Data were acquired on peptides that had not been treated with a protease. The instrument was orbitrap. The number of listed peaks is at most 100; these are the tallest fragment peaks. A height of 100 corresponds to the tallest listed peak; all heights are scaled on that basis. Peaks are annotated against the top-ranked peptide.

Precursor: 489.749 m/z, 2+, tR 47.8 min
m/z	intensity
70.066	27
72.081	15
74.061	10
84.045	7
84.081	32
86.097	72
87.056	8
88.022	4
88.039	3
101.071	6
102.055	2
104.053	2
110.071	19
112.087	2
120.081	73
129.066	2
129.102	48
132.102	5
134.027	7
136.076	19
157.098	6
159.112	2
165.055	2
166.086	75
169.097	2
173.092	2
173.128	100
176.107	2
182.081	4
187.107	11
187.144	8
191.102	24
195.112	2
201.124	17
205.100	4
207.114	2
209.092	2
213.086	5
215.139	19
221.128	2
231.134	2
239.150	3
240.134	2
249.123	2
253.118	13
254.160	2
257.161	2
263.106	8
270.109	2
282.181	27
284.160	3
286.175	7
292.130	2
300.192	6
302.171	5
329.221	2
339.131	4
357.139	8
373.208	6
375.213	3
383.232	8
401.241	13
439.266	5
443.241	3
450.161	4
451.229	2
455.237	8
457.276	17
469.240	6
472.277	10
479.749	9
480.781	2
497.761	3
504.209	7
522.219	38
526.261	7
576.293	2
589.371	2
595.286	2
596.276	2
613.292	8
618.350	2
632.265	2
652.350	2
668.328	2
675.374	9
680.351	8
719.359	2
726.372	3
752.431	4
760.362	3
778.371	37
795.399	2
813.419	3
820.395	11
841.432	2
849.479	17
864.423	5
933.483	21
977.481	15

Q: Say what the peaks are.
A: 173.128: a2; 166.086: y1; 120.081: imm F; 86.097: imm L/I; 522.219: y5; 778.371: y7; 84.081: imm K-NH3; 70.066: imm P; 201.124: b2; 457.276: b4; 253.118: y2; 357.139: int. PDGS; 504.209: y5-H2O; 84.045: imm Q-NH3; 101.071: imm Q; 469.240: int. KQPD; 439.266: b4-H2O; 213.086: int. PD; 760.362: y7-H2O; 726.372: b7; 88.039: imm D; 270.109: int. PDG; 632.265: y6-H2O; 292.130: y3-H2O; 795.399: b8-H2O; 257.161: int. KQ; 329.221: b3

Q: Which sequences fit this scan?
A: SLKQPDGSF
Reliability: confident
Could also be: none